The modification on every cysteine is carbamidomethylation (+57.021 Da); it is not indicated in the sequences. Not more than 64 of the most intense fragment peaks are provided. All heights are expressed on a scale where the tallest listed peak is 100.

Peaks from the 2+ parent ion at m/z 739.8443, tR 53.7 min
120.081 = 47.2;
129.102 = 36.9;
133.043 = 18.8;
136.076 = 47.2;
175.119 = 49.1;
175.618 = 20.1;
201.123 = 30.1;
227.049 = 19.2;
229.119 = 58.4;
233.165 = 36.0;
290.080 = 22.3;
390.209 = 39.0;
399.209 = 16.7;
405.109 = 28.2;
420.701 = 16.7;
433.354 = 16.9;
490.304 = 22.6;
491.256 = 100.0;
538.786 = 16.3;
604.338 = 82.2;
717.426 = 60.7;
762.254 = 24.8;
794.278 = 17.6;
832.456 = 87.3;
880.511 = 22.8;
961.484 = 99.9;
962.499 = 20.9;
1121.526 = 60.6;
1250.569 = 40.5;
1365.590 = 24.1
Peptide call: LDECEDLLTSNR[+14.0157]
Confidence in the match: leaning, 65%
Other contenders: none found
Observed mass: 1477.674 Da
Ions assigned: 390.209: y3, 491.256: y4, 604.338: y5, 717.426: y6, 832.456: y7, 961.484: y8, 1121.526: y9, 1250.569: y10, 1365.590: y11, 229.119: b2, 762.254: b6, 201.123: a2, 290.080: internal EC, 405.109: internal DEC, 133.043: immonium C(cam)

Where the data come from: Digestion of the proteins employed trypsin. Data acquired on Q Exactive HF.